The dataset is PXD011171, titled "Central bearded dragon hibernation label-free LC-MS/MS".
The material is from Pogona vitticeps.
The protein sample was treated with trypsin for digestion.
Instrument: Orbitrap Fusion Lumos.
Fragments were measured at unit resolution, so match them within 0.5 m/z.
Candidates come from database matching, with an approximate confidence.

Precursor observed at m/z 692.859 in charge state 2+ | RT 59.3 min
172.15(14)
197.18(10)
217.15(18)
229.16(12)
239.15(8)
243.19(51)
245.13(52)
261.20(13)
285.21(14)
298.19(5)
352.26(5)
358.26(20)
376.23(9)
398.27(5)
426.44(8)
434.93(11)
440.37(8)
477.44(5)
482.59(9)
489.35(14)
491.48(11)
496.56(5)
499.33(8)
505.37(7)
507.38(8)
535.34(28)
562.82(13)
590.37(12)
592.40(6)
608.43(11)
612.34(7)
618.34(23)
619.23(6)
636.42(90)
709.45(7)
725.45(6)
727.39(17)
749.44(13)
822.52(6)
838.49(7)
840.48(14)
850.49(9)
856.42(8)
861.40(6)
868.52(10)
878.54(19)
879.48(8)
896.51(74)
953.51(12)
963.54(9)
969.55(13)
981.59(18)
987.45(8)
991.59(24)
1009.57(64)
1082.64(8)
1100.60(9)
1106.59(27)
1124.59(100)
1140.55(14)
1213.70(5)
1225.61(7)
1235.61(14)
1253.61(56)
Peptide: GNLIHTPYLDEL, probability 99%
Modified residues: none
Molecular formula: C63H97N15O20
Intensity explained: 72%
Protein: Cytochrome b-c1 complex subunit 2, mitochondrial (UQCRC2, A0A6J0U360)
Position in protein: 446-457
Observed mass: 1383.703 Da
Residues the ladder does not order: G1-N2, P7-Y8
Assignments: y2+ 261.20; y3+ 376.23; y4+ 489.35; y6+ 749.44; y7+ 850.49; y8+ 987.45; y9+ 1100.60; y10+ 1213.70; b2+ 172.15; b3+ 285.21; b4+ 398.27; b5+ 535.34; b6+ 636.42; b8+ 896.51; b9+ 1009.57; b9++ 505.37; b10+ 1124.59; b10++ 562.82; b11+ 1253.61; y2-H2O+ 243.19; y8-H2O+ 969.55; y9-H2O+ 1082.64; b6-H2O+ 618.34; b8-H2O+ 878.54; b9-H2O+ 991.59; b10-H2O+ 1106.59; b11-H2O+ 1235.61; a5+ 507.38; a6+ 608.43; a8+ 868.52; a9+ 981.59; a11+ 1225.61; y3-H2O+ or b7-H2O++ 358.26; b6-H2O+ isotope 619.23